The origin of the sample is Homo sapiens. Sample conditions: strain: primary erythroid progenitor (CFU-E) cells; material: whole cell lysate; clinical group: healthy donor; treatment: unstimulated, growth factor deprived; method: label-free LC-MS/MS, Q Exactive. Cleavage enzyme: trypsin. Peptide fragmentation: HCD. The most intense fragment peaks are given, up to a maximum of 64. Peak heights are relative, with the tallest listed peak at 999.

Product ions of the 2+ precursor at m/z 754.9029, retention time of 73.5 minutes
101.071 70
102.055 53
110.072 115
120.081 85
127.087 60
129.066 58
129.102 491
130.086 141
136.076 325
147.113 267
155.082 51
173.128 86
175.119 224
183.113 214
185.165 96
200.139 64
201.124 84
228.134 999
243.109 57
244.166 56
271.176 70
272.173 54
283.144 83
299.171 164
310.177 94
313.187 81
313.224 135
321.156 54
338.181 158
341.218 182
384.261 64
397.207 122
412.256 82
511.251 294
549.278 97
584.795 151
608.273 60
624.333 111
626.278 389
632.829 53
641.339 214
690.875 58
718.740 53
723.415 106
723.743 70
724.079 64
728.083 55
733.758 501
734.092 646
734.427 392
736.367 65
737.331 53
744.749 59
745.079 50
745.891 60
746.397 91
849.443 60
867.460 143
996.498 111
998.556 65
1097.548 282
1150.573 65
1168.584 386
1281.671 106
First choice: GAVIATELKN(+0.98)NSYK
Confidence: 0.99
PTMs: deamidation on N10 | Chemical formula: C66H109N17O23 | Calculated mass: 1507.7882 Da | Mass error: +2.0 ppm | Intensity explained: 61% | Cleavages seen: 11 of 13 | Source protein: Eukaryotic translation initiation factor 3 subunit D (EIF3D, O15371) | Position in protein: 418-431 | Precursor neutral mass: 1507.791 Da | Order not shown by the fragments: G1-A2, L8-K9
Peak labels:
147.113,y1
310.177,y2
397.207,y3
511.251,y4
626.278,y5
867.460,y7
996.498,y8
1097.548,y9
549.278,y9²⁺
1168.584,y10
584.795,y10²⁺
1281.671,y11
641.339,y11²⁺
690.875,y12²⁺
129.066,b2
228.134,b3
341.218,b4
412.256,b5
998.556,b10
129.102,y1-H2O
130.086,y1-NH3
608.273,y5-H2O
736.367,y6-H2O
849.443,y7-H2O
1150.573,y10-H2O
632.829,y11-NH3²⁺
624.333,b7-H2O
101.071,a2
200.139,a3
313.224,a4
384.261,a5
745.891,p-H2O²⁺
102.055,immonium E
136.076,immonium Y
746.397,p-H2O²⁺ isotope